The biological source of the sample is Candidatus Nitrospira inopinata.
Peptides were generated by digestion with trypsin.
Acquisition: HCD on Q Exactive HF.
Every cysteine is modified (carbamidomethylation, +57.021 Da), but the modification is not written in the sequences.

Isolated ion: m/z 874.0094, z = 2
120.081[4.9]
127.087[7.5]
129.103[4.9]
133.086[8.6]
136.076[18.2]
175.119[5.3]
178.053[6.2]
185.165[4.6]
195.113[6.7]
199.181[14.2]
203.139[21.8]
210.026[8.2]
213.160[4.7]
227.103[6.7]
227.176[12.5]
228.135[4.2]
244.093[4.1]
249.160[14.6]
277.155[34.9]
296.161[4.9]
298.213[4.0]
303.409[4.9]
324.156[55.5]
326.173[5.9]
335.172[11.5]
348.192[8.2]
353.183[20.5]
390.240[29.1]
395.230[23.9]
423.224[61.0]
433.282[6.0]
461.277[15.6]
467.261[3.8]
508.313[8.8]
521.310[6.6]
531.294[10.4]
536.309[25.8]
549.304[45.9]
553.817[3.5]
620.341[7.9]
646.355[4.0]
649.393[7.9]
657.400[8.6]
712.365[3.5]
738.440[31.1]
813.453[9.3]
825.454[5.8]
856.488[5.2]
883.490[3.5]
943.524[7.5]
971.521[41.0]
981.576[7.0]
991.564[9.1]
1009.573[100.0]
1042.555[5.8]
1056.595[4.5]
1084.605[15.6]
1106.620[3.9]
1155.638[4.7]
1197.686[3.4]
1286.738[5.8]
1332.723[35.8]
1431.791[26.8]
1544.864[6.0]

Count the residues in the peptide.
The peptide is 17 residues long.

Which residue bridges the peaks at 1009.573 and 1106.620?
Gap of 97.047 observed, consistent with residue mass 97.053 for proline (P).

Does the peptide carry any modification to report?
No, there is none to report.

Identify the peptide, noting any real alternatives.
{"YLLAPGPTPVPPEVLLA": "99%"}

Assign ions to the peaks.
mz,ion
136.08,imm(Y)
203.14,y2
249.16,a2
277.16,b2
296.16,int PTP
298.21,y3-H2O
324.16,int PPE
326.17,int PEV
353.18,int PGPT
390.24,b3
395.23,int PTPV
423.22,int VPPE
433.28,a4
461.28,b4
536.31,int PPEVL
549.30,int PGPTPV
649.39,int PPEVLL
738.44,y7
813.45,b8
981.58,a10
991.56,b10-H2O
1009.57,b10
1106.62,b11
1286.74,y13
1332.72,b13
1431.79,b14
1544.86,b15

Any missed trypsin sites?
No site was missed.